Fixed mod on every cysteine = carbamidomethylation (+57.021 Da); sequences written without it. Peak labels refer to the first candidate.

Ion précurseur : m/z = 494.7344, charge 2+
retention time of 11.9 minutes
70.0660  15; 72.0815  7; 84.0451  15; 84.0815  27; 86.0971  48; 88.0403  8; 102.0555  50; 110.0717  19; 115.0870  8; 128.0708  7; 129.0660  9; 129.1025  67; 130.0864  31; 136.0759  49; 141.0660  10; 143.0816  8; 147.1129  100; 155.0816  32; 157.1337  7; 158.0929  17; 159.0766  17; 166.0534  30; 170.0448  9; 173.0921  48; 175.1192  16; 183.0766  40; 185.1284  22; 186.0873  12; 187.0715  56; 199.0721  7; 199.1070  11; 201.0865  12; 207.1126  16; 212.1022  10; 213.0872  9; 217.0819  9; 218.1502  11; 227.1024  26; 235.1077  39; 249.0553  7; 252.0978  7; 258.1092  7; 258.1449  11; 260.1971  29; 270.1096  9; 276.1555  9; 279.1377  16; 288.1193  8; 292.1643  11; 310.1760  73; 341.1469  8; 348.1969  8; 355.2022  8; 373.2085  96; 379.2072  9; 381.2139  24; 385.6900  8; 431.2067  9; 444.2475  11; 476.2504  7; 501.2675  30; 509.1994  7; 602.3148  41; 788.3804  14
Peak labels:
70.0660  imm. P
84.0451  imm. E-18
84.0815  imm. K-17
102.0555  a1
129.1025  y1-18
130.0864  y1-17
147.1129  y1
173.0921  a2
183.0766  b2-18
201.0865  b2
258.1092  b3
258.1449  y2-18
270.1096  internal GET-18
276.1555  y2
288.1193  internal GET
355.2022  y3-18
373.2085  y3
385.6900  y8-18^2+
444.2475  y4
501.2675  y5
602.3148  y6
788.3804  y8
Potential peptides: {"EAGETGAPEK": "confident"}
Modifications: none; Elemental formula: C40H65N11O18; Monoisotopic mass: 987.4509 Da; Mass error: +3.4 ppm; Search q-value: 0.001; Neutral mass: 987.454 Da

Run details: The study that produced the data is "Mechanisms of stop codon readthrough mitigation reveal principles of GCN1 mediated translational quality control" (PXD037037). Species listed for the study: Caenorhabditis elegans and Homo sapiens. Proteolysis was carried out with trypsin. MS instrument: Q Exactive HF | fragmentation: HCD.